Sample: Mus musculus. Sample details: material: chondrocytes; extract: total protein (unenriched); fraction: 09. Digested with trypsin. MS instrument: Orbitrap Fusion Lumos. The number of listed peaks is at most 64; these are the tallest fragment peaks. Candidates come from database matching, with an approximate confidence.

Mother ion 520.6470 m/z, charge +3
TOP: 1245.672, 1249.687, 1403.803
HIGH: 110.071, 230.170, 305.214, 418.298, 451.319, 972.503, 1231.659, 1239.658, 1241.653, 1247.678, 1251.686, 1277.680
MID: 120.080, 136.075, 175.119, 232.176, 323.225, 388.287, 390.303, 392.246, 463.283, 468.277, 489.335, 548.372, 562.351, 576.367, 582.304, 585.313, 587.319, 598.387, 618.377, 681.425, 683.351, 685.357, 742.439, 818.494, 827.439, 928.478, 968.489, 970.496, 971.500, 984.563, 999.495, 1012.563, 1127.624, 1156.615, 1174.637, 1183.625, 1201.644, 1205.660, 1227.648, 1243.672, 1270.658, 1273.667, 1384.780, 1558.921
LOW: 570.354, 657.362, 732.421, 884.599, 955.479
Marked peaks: nothing assigned
Proposed peptide: not identified
Neutral mass: 1558.919 Da